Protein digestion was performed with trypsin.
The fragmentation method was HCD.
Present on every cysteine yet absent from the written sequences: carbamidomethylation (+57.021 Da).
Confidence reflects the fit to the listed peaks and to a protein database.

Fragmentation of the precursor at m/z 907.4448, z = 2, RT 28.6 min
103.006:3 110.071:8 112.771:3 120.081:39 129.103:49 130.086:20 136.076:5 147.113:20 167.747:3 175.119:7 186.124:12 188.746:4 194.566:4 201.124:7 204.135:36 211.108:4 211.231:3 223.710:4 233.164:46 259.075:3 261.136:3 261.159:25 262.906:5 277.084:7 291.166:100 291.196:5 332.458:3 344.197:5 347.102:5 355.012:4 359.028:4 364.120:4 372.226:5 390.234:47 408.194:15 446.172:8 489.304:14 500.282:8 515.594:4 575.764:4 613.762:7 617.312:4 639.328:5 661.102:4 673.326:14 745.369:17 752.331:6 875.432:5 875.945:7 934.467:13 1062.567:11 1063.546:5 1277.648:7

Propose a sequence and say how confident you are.
* FIM[Oxidation]ESGAKGCEVVVSGK: 0.99

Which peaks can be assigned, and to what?
291.166 → y(3)
129.103 → y(1)-H2O
390.234 → y(4)
233.164 → a(2)
120.081 → F immonium
204.135 → y(2)
261.159 → b(2)
147.113 → y(1)
130.086 → y(1)-NH3
408.194 → b(3)
489.304 → y(5)
934.467 → y(9)
186.124 → y(2)-H2O
1062.567 → y(10)
446.172 → GCEV internal
277.084 → M[Oxidation]E internal
613.762 → b(11)²⁺
1277.648 → y(13)
752.331 → b(7)
344.197 → b(3)-CH4SO
347.102 → GCE internal
372.226 → y(4)-H2O
639.328 → y(13)²⁺
259.075 → M[Oxidation]E-H2O internal

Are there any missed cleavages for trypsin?
1; cleavage was missed after K8.

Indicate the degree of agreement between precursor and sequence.
Using the theoretical m/z of 907.4448, one obtains an error of 0.0 ppm.

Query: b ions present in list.
b2, b3, b7 and b11.